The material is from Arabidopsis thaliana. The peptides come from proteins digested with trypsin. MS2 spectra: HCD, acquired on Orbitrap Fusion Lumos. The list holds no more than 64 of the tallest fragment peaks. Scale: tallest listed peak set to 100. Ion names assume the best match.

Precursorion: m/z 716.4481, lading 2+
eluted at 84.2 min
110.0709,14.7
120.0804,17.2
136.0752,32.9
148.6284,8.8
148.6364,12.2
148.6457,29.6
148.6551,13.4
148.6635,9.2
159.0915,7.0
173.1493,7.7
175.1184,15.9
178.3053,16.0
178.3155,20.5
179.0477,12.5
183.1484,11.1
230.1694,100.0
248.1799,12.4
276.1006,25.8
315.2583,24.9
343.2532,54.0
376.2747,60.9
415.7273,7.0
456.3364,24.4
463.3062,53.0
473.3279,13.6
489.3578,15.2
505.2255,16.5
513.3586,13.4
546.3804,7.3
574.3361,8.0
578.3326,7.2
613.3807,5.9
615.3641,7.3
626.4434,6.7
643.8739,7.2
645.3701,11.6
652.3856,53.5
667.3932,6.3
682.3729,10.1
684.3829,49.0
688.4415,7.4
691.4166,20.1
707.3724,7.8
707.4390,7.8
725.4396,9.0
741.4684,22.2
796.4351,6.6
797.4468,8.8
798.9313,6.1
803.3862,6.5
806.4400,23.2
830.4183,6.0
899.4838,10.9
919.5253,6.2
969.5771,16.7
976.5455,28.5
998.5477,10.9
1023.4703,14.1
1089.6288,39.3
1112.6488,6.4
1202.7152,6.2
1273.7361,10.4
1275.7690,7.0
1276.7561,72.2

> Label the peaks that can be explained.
{"cleaved tag": 230.1694, "a1": 315.2583, "b1": 343.2532, "y1": 376.2747, "b2": 456.3364, "y2": 463.3062, "b3": 513.3586, "y3": 578.3326, "b4": 626.4434, "y4": 691.4166, "p-H2O^2+": 707.4390, "b5": 741.4684, "y5": 806.4400, "y6": 919.5253, "b7": 969.5771, "y7": 976.5455, "y8": 1089.6288}

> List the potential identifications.
[+229.1629]-IIGIDIDSK[+229.1629]
Reliability: very high, 99%
Alternative assignments: none

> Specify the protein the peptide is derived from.
Alcohol dehydrogenase class-3 (ADH2, Q96533), residues 222 to 230; the same sequence is also encoded elsewhere (other genes: 3).